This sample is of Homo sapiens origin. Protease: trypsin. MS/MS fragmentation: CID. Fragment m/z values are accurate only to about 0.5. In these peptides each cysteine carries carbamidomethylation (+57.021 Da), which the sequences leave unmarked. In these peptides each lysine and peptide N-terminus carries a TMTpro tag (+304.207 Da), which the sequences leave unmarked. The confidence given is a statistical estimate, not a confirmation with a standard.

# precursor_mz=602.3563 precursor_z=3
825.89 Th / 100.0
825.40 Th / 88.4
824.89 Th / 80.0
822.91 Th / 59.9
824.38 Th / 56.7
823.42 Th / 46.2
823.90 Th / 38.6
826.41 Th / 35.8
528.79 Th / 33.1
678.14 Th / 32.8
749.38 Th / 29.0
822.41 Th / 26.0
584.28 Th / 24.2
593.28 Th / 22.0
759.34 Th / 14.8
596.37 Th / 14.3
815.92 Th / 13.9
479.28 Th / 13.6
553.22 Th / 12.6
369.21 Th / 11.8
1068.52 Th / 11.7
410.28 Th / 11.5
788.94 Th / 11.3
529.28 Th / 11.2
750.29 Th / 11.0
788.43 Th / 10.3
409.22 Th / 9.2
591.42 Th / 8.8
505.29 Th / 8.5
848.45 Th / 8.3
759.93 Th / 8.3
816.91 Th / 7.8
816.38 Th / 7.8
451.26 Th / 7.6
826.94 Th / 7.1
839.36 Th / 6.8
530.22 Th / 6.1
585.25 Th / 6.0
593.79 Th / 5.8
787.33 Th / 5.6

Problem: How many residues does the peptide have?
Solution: It has 10 residues.

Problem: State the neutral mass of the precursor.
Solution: The value is 1804.047 Da, the product of (m/z − 1.00728) and 3.

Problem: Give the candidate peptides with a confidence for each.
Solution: KGYVPSNYIR [high, 99%]

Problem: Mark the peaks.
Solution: y3 451.26, y6 749.38, y7 848.45, y9 1068.52, b1++ 369.21, b3++ 479.28, b4++ 528.79, b7++ 678.14, b8++ 759.34, b9++ 815.92, precursor-H2O+++ 596.37, y6 iso1 750.29

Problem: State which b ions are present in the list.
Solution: b1, b3, b4, b7, b8 and b9.